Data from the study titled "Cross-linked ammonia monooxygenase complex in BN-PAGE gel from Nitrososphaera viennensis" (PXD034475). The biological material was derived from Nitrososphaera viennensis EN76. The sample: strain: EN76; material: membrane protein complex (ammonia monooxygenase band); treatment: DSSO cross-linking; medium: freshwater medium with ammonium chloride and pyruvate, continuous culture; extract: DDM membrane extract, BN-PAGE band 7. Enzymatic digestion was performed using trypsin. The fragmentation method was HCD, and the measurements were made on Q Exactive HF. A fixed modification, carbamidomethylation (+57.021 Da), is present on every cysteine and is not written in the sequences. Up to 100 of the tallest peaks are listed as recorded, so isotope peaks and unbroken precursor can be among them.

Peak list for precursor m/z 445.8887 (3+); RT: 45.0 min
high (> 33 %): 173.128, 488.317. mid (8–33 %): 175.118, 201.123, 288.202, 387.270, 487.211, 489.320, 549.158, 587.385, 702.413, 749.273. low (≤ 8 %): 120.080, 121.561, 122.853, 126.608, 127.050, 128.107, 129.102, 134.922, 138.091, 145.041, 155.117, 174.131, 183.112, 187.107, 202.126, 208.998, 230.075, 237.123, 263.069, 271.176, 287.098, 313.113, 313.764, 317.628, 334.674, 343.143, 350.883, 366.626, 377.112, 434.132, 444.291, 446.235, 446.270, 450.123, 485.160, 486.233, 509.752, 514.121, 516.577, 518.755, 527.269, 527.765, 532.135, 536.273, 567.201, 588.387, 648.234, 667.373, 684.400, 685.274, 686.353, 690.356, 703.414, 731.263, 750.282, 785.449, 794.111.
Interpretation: TVGDNM[Oxidation]DVTVLR
Probability: 99%
Precursor mass error: -4.3 ppm; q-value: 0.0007; Source protein: Putative 2-alkenal reductase (NVIE_011300, A0A060HP70); Order taken from the database: T1-V2, G3-N5
Peak assignments: 173.128 a2; 174.131 a2 isotope; 175.118 y1; 183.112 b2-H2O; 201.123 b2; 202.126 b2 isotope; 230.075 internal DN; 263.069 internal M[Oxidation]D; 271.176 y2-NH3; 287.098 internal GDN; 288.202 y2; 377.112 internal DNM[Oxidation]; 387.270 y3; 434.132 internal GDNM[Oxidation]; 487.211 b5; 488.317 y4; 489.320 y4 isotope; 587.385 y5; 588.387 y5 isotope; 684.400 y6-H2O; 685.274 b7-CH4SO; 702.413 y6; 703.414 y6 isotope; 731.263 b7-H2O; 749.273 b7; 750.282 b7 isotope; 785.449 y7-CH4SO